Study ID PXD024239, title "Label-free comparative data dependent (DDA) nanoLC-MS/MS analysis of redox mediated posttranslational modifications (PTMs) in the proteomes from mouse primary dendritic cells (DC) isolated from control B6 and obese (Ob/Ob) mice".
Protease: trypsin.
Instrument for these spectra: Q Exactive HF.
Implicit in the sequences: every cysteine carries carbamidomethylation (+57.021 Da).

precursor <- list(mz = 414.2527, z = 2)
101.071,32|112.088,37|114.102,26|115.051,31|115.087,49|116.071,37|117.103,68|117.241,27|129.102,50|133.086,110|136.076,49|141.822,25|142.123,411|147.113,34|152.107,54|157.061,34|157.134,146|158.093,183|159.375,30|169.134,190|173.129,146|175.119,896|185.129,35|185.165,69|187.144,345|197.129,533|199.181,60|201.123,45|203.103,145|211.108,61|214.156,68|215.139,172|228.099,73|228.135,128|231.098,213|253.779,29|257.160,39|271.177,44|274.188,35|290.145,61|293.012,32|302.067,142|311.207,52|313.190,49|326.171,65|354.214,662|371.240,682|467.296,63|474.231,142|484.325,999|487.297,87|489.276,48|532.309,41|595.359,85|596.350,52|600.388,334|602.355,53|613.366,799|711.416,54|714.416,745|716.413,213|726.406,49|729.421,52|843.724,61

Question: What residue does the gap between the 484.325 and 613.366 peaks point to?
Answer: Between the peaks lies a gap of 129.041, matching glutamate (E), for which the residue mass is 129.043.

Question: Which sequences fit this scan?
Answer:
  ITELPVR - 0.99

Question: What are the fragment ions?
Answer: 112.088: imm. R-NH3, 158.093: y1-NH3, 175.119: y1, 187.144: a2, 197.129: b2-H2O, 203.103: int TE-CO, 215.139: b2, 231.098: int TE, 257.160: y2-NH3, 274.188: y2, 326.171: b3-H2O, 354.214: y3-NH3, 371.240: y3, 467.296: y4-NH3, 484.325: y4, 595.359: y5-H2O, 613.366: y5, 714.416: y6

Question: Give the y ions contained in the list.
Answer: y1, y2, y3, y4, y5 and y6.

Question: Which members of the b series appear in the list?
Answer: b2.

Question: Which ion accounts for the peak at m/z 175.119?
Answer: Identity of m/z 175.119: y1 - the last residue (R), charge 1+.